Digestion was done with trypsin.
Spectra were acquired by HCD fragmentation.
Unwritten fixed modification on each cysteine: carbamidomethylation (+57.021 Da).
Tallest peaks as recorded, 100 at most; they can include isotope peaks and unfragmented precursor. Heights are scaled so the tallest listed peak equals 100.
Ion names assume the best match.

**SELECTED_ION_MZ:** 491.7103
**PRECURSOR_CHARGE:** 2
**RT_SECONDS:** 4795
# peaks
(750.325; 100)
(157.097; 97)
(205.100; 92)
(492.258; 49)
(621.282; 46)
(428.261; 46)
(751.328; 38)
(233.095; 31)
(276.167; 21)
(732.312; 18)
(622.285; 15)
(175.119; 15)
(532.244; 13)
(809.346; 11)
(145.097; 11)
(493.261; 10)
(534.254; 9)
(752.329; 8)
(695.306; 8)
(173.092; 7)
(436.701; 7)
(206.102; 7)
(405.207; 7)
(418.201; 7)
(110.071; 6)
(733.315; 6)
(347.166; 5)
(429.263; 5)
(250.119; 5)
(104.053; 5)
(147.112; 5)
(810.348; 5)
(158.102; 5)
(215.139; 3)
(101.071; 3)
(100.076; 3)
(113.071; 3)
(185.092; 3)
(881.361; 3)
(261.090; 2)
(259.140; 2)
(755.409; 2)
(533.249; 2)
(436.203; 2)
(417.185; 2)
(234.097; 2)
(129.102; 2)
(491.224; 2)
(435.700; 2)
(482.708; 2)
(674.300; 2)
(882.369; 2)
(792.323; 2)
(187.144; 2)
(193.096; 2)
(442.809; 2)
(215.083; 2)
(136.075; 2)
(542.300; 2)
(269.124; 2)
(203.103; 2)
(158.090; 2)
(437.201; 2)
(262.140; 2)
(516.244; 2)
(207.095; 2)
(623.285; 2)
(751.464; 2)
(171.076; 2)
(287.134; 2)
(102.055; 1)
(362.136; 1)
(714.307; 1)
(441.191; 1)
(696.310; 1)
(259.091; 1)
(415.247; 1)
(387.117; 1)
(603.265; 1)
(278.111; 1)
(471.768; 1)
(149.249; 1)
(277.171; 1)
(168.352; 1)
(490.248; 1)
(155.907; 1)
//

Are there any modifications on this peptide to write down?
Yes, modified as follows: deamidation on Q3.

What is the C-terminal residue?
R, that is, arginine.

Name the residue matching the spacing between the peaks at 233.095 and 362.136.
Observed 129.041, residue mass 129.043, matched to glutamine (Q) with deamidation.

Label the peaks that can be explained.
175.119 [y1+], 276.167 [y2+], 405.207 [y3+], 534.254 [y4+], 621.282 [y5+], 750.325 [y6+], 881.361 [y7+], 441.191 [y7++], 233.095 [b2+], 362.136 [b3+], 158.090 [y1-NH3+], 259.140 [y2-NH3+], 516.244 [y4-H2O+], 603.265 [y5-H2O+], 732.312 [y6-H2O+], 215.083 [b2-H2O+], 205.100 [a2+], 482.708 [precursor-H2O++], 259.091 [int. EE], 261.090 [int. MQ(+0.98)], 102.055 [imm E], 104.053 [imm M], 206.102 [a2+ 13C], 234.097 [b2+ 13C], 277.171 [y2+ 13C], 622.285 [y5+ 13C], 623.285 [y5+ 13C2], 733.315 [y6-H2O+ 13C], 751.328 [y6+ 13C], 752.329 [y6+ 13C2], 882.369 [y7+ 13C]

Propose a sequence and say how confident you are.
TMQ(+0.98)SEETR [0.99]

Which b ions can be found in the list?
b2 and b3.

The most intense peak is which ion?
Ion y6+ is the peak at m/z 750.325: the last 6 residues (QSEETR), charge 1+.

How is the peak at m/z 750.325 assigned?
m/z 750.325: y6+, the last 6 residues (QSEETR), charge 1+.

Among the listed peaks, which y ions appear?
y1, y2, y3, y4, y5, y6 and y7.